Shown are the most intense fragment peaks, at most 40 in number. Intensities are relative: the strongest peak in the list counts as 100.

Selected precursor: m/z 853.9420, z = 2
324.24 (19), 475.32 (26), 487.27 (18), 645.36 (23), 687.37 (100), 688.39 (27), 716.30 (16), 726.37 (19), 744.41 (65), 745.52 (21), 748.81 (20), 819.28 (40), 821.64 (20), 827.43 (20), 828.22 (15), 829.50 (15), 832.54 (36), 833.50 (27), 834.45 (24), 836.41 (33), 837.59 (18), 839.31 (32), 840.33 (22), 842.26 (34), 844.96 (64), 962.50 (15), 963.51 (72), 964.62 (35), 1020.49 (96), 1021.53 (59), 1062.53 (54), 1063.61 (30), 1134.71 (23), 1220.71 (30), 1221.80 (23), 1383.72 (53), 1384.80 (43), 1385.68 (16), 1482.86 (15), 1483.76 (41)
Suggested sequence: SHVYSAVLYPDNTLK
Est. probability: 99%
Precursor mass error: +1.1 ppm; Explained intensity: 67%; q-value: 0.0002; Protein match: Calnexin (KP509_17G045700, A0A8T2SXH7); Location: 174-188; Protein's organism: Ceratopteris richardii; Measured neutral mass: 1705.869 Da
Labelled peaks:
b3: 324.24
y4: 475.32
b4: 487.27
b6: 645.36
y6: 687.37
y6 13C: 688.39
b7-H2O: 726.37
b7: 744.41
b7 13C: 745.52
a8: 829.50
precursor-H2O(2+): 844.96
y8: 963.51
y8 13C: 964.62
b9: 1020.49
b9 13C: 1021.53
y9: 1062.53
y9 13C: 1063.61
y11: 1220.71
y11 13C: 1221.80
y12: 1383.72
y12 13C: 1384.80
y13: 1482.86

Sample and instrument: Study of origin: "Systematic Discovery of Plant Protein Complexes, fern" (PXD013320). In terms of species, the sample is from Ceratopteris richardii. Sample conditions: run type: fraction series; material: frond extract; extract: native extract, size exclusion chromatography. Proteins were subjected to digestion with trypsin. MS/MS acquired on Orbitrap Fusion. Fragment m/z values are accurate only to about 0.5.